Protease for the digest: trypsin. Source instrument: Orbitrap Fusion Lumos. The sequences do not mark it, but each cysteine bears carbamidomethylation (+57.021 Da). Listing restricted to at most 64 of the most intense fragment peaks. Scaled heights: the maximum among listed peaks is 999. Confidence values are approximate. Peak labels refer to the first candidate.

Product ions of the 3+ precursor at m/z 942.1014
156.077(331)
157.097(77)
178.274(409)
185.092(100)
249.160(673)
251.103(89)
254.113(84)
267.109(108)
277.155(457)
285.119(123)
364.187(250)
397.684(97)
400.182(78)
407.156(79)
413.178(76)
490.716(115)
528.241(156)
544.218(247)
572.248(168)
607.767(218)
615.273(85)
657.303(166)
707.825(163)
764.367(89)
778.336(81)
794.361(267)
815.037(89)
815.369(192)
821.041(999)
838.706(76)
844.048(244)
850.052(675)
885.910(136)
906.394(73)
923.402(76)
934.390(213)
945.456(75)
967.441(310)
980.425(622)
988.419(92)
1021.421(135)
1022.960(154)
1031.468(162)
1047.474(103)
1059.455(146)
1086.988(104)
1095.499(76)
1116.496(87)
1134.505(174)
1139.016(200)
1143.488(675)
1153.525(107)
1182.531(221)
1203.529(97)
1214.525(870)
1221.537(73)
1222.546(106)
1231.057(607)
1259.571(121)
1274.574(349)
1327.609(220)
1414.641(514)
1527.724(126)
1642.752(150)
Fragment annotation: y1 +H at 156.077 | y2 +E at 285.119 | y3 +Q at 413.178 | y4 +M at 544.218 | y5 +L at 657.303 | y6 +H at 794.361 | y6++ at 397.684 | y7 +E at 923.402 | y8 +G at 980.425 | y8++ at 490.716 | y9 +Y at 1143.488 | y9++ at 572.248 | y10 +A at 1214.525 | y10++ at 607.767 | y11 +I at 1327.609 | y12 +S at 1414.641 | y12++ at 707.825 | y13 +I at 1527.724 | y13++ at 764.367 | y14 +D at 1642.752 | y15++ +Q at 885.910 | y16++ +Y at 967.441 | y17++ +Q at 1031.468 | y18++ +Q at 1095.499 | y19++ +S at 1139.016 | y21++ +PS at 1231.057 | y21+++ at 821.041 | y22++ +S at 1274.574 | y22+++ at 850.052 | b2 +LY at 277.155 | b3 +S at 364.187 | y2-H2O at 267.109 | y17-NH3++ at 1022.960 | y18-NH3++ at 1086.988 | y21-NH3++ at 1222.546 | a2 at 249.160 | internal SP-CO at 157.097 | internal SP at 185.092 | internal YS at 251.103 | internal PSSQ at 400.182 | internal YQD at 407.156 | internal PSSQQ at 528.241
Interpretation: LYSPSSQQYQDISIAYGEHLMQEH
Assignment confidence: very strong
Formula: C124H182N32O42S | Mass error: +0.5 ppm | Share of listed intensity explained: 79% | Bonds covered: 21 of 23 | Neutral mass: 2823.282 Da | Specificity: one end was not made by the enzyme | Order not shown by the fragments: L1-Y2, P4-S5